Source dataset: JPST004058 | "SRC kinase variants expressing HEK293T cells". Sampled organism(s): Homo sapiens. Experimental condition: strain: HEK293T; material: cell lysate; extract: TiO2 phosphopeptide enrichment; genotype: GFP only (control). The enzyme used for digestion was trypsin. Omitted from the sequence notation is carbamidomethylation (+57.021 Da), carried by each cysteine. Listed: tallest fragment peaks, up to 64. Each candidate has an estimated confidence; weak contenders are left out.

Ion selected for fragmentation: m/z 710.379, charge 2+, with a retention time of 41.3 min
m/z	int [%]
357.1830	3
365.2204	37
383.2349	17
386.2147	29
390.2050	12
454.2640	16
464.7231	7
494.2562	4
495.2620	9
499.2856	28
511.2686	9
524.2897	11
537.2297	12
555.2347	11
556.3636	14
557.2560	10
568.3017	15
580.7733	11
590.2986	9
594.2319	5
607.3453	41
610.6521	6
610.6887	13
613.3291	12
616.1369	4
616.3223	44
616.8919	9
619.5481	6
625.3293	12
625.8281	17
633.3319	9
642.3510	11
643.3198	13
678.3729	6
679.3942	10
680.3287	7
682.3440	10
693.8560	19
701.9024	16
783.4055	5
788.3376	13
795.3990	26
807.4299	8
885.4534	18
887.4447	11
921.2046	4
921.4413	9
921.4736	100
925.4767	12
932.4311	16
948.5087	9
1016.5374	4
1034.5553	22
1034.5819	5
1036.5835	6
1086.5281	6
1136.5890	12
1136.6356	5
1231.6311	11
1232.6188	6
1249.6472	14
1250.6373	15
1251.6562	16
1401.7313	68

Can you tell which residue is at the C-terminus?
Lysine, i.e. K.

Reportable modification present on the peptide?
Nope.

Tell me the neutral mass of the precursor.
Neutral mass = 2 × (m/z − 1.00728) = 1418.743 Da.

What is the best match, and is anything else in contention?
AVNTLNEALEFAK, 99%

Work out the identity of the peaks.
y(3) = 365.2204, internal LEF = 390.2050, y(4) = 494.2562, b(5) = 499.2856, y(10)²⁺ = 568.3017, y(5) = 607.3453, b(6) = 613.3291, y(11)-H2O²⁺ = 616.3223, y(11)²⁺ = 625.3293, y(11)²⁺ 13C = 625.8281, y(6) = 678.3729, b(8)-H2O = 795.3990, y(7) = 807.4299, y(8) = 921.4736, y(9)-H2O = 1016.5374, y(9) = 1034.5553, y(11)-H2O = 1231.6311, y(11)-NH3 = 1232.6188, y(11) = 1249.6472

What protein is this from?
Carbamoyl-phosphate synthase [ammonia], mitochondrial (CPS1, P31327), residues 1108 to 1120.

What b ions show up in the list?
b5 and b6.